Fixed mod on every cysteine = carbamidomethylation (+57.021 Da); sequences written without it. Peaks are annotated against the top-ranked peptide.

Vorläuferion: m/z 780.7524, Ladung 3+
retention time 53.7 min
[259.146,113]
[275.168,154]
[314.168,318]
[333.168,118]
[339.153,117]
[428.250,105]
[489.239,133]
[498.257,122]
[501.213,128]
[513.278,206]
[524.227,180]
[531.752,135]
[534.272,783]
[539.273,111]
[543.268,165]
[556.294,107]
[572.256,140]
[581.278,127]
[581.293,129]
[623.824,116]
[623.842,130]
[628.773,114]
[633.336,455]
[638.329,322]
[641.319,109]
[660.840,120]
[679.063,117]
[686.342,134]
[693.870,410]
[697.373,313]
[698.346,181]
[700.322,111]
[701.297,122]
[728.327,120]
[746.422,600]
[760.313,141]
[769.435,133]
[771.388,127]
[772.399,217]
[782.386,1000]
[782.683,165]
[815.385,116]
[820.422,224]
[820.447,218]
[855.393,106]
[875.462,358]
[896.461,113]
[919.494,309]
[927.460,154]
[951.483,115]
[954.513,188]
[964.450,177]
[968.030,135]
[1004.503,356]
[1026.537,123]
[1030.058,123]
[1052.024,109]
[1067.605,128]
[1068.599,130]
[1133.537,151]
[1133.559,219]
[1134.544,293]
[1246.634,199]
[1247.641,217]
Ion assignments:
y4+: 543.268
b12++: 693.870
y13++: 746.422
y6+: 769.435
y8+: 954.513
b8+: 964.450
b17++: 968.030
y9+: 1067.605
Candidate: HQQEPTKDPVILNALLHVCK (confidence 0.90)
Calculated monoisotopic mass: 2339.2420 Da | Precursor mass error: -2.8 ppm | Cleavages seen: 7 of 19 | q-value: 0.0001 | Protein match: VPS35 endosomal protein-sorting factor-like (VPS35L, Q7Z3J2) | Position in protein: 596-615 | Organism: Homo sapiens | Observed mass: 2339.235 Da | Stretches of unproven order: H1-K7, P9-I11, N13-A14, V18-K20
Apparently also in the isolation window: IAELEEELVCVQK, 2+, precursor 780.40. Ions: b3+ 314.168, y4+ 534.272, b5+ 556.294, y5+ 633.336, y7+ 875.462, b8+ 927.460, y8+ 1004.503, b9+ 1026.537, y10+ 1246.634

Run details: The material is from Homo sapiens. The sample: material: esophagogastric junction tissue. Cleaved with trypsin. Measurements were performed with autoflex as the instrument.